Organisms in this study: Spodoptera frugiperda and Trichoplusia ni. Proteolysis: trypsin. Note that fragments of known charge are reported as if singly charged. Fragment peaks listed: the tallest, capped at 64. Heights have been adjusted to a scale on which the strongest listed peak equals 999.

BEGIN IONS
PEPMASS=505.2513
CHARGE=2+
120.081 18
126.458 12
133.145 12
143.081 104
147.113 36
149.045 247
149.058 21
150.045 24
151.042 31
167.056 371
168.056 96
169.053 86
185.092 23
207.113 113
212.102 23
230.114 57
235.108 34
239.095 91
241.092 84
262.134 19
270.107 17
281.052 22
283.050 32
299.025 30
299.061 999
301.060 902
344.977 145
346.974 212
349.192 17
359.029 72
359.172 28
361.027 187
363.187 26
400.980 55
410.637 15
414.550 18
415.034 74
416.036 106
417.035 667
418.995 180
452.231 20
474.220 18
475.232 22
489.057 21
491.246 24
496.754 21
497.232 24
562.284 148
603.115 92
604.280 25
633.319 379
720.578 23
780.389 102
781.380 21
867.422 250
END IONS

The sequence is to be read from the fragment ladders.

The precursor at m/z 505.2513, charge 2+, has a neutral mass of 1008.488 Da.

y ladder (C-terminus first), start = water + proton (19.018):
y1 147.113: +128.095 = K
y3 363.187: +216.074 = a gap, perhaps D + T, or E + S
y4 491.246: +128.059 = Q
y5 562.284: +71.038 = A
y6 633.319: +71.035 = A
y7 780.389: +147.070 = F
y8 867.422: +87.033 = S
The whole peptide (MH+) lies 142.07 above the last y ion, matching maybe A + A

Starting from a proton (1.007), the b series reads from the N-terminus:
b2 143.081: +142.074 = maybe A + A
b3 230.114: +87.033 = S

That gives (142.074 Da)SFAAQ(216.074 Da)K; these steps do not settle the rest.

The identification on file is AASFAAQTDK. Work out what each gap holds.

142.074 Da is AA, whose residues add up to 142.074.
216.074 Da is TD, whose residues add up to 216.075.
Whole peptide: calculated 1008.488 Da, measured 1008.488.

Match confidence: very strong
Interpreted peaks:
- 120.081: F immonium
- 143.081: b2+
- 147.113: y1+
- 212.102: b3-H2O+
- 230.114: b3+
- 359.172: b4-H2O+
- 363.187: y3+
- 474.220: y4-NH3+
- 491.246: y4+
- 562.284: y5+
- 633.319: y6+
- 780.389: y7+
- 867.422: y8+